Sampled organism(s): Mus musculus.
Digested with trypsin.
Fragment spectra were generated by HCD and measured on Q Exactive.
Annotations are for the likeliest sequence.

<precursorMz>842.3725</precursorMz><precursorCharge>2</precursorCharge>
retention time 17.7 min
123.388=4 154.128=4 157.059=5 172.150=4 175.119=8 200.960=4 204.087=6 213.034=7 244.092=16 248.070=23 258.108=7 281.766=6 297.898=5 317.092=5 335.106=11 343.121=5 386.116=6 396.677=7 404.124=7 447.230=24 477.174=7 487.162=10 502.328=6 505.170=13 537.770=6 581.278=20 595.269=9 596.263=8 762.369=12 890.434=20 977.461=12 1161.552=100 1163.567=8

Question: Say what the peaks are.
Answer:
175.119 y1
248.070 b2
317.092 b3-H2O
335.106 b3
404.124 b4-H2O
447.230 y4
505.170 b5-H2O
581.278 y12^2+
762.369 y7
890.434 y9
977.461 y10
1161.552 y12

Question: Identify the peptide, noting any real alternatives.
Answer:
1) SC[Carbamidomethyl]SSTPSSGATVDSGQR 99%

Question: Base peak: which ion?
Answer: That's y12 at m/z 1161.552, in other words the last 12 residues (PSSGATVDSGQR), charge 1+.

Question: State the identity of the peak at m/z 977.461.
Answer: That's y10 at m/z 977.461, in other words the last 10 residues (SGATVDSGQR), charge 1+.

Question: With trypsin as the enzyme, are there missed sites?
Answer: Count: 0.